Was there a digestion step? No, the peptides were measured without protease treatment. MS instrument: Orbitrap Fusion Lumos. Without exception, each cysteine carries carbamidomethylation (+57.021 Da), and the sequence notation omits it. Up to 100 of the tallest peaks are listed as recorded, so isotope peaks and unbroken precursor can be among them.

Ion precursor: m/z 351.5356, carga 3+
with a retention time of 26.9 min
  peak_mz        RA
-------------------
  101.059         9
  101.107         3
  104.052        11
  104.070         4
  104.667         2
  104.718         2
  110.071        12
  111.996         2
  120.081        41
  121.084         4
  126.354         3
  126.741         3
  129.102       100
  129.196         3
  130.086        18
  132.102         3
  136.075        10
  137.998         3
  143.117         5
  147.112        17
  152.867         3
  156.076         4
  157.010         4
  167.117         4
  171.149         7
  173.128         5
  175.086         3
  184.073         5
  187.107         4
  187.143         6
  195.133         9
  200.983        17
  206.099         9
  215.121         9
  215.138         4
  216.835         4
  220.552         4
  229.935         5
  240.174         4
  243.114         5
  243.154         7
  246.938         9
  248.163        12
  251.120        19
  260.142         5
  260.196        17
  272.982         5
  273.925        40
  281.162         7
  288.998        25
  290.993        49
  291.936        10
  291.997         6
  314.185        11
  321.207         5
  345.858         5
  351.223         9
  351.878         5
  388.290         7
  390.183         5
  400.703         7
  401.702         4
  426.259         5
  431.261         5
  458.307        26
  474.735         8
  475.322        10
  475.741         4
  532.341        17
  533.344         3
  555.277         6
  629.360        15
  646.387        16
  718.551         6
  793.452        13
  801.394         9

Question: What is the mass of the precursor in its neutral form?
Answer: 1051.585 Da [(m/z − 1.00728) × 3].

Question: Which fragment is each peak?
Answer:
- y1, 147.112
- y2, 260.196
- y3, 388.290
- y4, 475.322
- y5, 532.341
- y6, 646.387
- y7, 793.452
- b2, 260.142
- y1-H2O, 129.102
- y1-NH3, 130.086
- y6-NH3, 629.360
- b2-NH3, 243.114
- b3-NH3, 390.183
- a1, 101.107
- parent-NH3^3, 345.858
- immonium M, 104.052
- immonium F, 120.081
- immonium F+i, 121.084
- y5+i, 533.344

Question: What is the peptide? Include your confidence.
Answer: KMFNGSKLK - 99%

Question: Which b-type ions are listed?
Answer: b2.

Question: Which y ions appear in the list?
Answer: y1, y2, y3, y4, y5, y6 and y7.

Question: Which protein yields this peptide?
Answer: E3 ubiquitin-protein transferase RMND5A (RMND5A, Q9H871), residues 365 to 373.

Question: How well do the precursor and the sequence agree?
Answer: By calculation the m/z is 351.5356, which means an error of +0.1 ppm.